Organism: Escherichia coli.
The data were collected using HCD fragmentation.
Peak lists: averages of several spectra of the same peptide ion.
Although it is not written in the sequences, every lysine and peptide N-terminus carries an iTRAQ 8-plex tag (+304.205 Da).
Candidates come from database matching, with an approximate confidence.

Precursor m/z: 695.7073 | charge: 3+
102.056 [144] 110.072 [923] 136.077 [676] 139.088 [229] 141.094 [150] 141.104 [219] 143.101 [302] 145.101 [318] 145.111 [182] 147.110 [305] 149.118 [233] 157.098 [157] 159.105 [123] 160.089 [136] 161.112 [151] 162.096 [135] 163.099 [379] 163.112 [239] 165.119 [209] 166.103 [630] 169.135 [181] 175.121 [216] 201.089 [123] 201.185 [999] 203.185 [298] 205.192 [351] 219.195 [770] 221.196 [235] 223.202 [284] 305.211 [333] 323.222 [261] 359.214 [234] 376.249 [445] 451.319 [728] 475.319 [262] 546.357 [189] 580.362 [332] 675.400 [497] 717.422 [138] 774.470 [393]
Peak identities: 451.319 [y1+], 580.362 [y2+], 717.422 [y3+], 359.214 [y3++], 376.249 [b1+], 475.319 [b2+], 546.357 [b3+], 675.400 [b4+], 774.470 [b5+], 102.056 [Imm-E], 110.072 [Imm-H], 136.077 [Imm-Y], 305.211 [whole tag]
Proposed peptide: AVAEVYASSDAHEK
Conf.: high, 99%
Alternative assignments: -
Modified residues: only the fixed ones; Intensity explained: 40%; Bonds covered: 8 of 13; From protein: Catalase-peroxidase (katG, P13029)